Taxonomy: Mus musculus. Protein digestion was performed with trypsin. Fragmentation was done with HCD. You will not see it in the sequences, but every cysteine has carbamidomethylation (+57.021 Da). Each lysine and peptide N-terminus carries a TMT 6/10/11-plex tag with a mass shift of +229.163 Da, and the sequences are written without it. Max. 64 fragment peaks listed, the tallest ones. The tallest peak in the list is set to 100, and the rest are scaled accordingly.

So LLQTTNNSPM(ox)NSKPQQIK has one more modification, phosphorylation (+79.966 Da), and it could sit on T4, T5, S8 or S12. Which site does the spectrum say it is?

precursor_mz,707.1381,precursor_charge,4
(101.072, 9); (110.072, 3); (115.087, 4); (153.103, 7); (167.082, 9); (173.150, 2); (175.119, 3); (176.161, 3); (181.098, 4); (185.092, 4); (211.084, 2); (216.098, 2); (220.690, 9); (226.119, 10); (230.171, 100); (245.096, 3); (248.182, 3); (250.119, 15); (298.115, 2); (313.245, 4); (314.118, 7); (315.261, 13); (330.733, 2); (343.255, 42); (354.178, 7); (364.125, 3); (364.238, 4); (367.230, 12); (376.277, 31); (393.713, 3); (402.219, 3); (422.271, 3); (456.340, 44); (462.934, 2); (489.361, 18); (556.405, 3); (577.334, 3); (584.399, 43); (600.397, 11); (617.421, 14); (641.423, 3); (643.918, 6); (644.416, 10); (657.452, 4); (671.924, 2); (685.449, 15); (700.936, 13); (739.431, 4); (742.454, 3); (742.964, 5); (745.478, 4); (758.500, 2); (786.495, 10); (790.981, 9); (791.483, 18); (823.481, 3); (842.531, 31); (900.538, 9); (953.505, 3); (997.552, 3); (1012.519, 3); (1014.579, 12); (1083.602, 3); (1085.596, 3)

The observation of b5 at 786.495, b6 at 900.538 and b7 at 1014.579 is consistent with S8 and inconsistent with T5. The observation of b4 at 685.449, b5 at 786.495 and b7 at 1014.579 is consistent with S8 and inconsistent with T4. Agreement with y7++ at 643.918 and y8++ at 700.936 is found for S8 but not for S12. Modified at S8: LLQTTNNS(ph)PM(ox)NSKPQQIK.

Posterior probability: 0.98
Peak assignments: 376.277 is y1, 489.361 is y2, 617.421 is y3, 745.478 is y4, 842.531 is y5, 600.397 is y6++, 643.918 is y7++, 700.936 is y8++, 343.255 is b1, 456.340 is b2, 584.399 is b3, 685.449 is b4, 786.495 is b5, 900.538 is b6, 1014.579 is b7, 997.552 is b7-NH3, 1083.602 is b8-H3PO4, 315.261 is a1, 556.405 is a3, 657.452 is a4, 758.500 is a5, 216.098 is int. TN, 226.119 is int. PQ, 245.096 is int. PM(ox), 354.178 is int. PQQ, 101.072 is imm Q, 230.171 is intact tag